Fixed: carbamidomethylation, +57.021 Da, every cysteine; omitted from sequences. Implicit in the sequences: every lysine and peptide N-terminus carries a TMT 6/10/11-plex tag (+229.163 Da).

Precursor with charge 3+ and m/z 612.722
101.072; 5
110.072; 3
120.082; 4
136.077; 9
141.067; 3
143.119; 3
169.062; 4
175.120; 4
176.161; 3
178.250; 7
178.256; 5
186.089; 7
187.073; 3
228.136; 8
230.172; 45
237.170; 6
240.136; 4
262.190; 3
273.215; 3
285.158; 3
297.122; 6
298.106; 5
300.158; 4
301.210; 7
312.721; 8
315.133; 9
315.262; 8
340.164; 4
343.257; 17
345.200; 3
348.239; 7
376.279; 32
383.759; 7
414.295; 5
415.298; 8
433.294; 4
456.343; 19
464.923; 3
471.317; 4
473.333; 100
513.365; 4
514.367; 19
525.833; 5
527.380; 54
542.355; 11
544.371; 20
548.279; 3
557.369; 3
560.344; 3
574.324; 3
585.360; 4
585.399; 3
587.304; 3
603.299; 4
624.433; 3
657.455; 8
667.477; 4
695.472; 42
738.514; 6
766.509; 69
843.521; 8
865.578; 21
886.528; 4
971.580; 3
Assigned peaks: 376.279 y1 +K, 473.333 y2 +P, 237.170 y2^2, 544.371 y3 +A, 657.455 y4 +L, 843.521 y6 +GE, 971.580 y7 +Q, 343.257 b1 +I, 456.343 b2 +L, 527.380 b3 +A, 624.433 b4 +P, 695.472 b5 +A, 766.509 b6 +A, 865.578 b7 +V, 315.262 a1, 667.477 a5, 738.514 a6, 169.062 int. GE-H2O, 186.089 int. QG, 187.073 int. GE, 228.136 int. VQ, 240.136 int. APA, 285.158 int. VQG, 297.122 int. QGE-H2O, 300.158 int. GEL, 315.133 int. QGE, 101.072 Q immonium, 230.172 tag ion
Possible sequences:
1) ILAPAAVQGELAPK, probability 99%
Modifications: only the fixed ones
Elemental formula: C79[13C]8H148N18[15N]2O22
Monoisotopic mass: 1835.1286 Da
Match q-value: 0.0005
Protein match: Exodeoxyribonuclease 7 large subunit (xseA, Q24V00)
Location: 171-184
Observed mass: 1835.144 Da
Specificity: one end was not made by the enzyme

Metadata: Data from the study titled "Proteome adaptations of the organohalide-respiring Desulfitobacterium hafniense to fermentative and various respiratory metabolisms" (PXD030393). Derived from Desulfitobacterium hafniense DCB-2. Conditions of this sample: strain: DCB-2; material: cells; extract: OFF-Gel peptide fraction; fraction: 07. The proteins were cleaved with trypsin. The instrument was Orbitrap Fusion Lumos, and the fragmentation method was HCD.